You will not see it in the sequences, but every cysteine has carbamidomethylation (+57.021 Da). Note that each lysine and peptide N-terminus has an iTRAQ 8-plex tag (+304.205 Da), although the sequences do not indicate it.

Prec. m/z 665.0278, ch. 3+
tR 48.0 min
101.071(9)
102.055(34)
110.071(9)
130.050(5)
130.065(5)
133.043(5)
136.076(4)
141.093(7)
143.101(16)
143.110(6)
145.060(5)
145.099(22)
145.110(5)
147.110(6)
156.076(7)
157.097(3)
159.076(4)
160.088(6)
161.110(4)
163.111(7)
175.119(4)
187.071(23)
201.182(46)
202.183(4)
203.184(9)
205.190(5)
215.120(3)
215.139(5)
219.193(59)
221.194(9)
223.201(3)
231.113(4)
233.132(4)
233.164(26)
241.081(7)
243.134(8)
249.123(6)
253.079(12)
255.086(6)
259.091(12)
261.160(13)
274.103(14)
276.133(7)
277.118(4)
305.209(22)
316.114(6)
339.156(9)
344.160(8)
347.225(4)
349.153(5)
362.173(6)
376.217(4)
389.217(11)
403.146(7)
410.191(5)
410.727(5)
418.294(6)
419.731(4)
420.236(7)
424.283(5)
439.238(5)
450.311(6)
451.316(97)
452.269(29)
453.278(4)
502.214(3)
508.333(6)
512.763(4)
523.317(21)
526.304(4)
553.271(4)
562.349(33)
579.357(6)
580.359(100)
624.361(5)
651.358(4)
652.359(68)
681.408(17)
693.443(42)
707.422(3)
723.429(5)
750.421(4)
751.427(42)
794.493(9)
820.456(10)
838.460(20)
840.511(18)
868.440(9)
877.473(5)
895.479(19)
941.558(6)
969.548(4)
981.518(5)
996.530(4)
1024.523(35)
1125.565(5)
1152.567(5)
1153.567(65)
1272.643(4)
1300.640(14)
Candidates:
* FAEVSGEEFLEK - firm
PTMs: only the fixed ones
Bonds covered: 10 of 11
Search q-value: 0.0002
From protein: LdlrCTL (LdlrCTL, A0A385L3L9)
Location: 124-135
Protein's organism: Penaeus vannamei
Observed mass: 1992.062 Da
What each peak is: immonium E (102.055); int. SG (145.060); int. GE-CO (159.076); int. GE (187.071); int. LE-CO (215.139); int. FL-CO (233.164); int. EE-H2O (241.081); int. LE (243.134); int. EF-CO (249.123); int. EE (259.091); int. FL (261.160); int. SGE (274.103); int. EF (277.118); whole tag (305.209); int. GEE (316.114); y3^2 (347.225); int. SGEE (403.146); a1 (424.283); y1 (451.316); b2 (523.317); y2-H2O (562.349); y2 (580.359); a3 (624.361); b3 (652.359); y3 (693.443); a4 (723.429); b4 (751.427); b5-H2O (820.456); b5 (838.460); y4 (840.511); b6-H2O (877.473); b6 (895.479); y5 (969.548); a7 (996.530); b7 (1024.523); a8 (1125.565); b8 (1153.567); a9 (1272.643); b9 (1300.640)

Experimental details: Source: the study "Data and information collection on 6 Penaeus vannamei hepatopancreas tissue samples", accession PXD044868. The sample originates from Penaeus vannamei. The sample: material: hepatopancreas; treatment: white spot syndrome virus infection; time: 12 h post infection. Protease used: trypsin. MS/MS acquired on Q Exactive HF.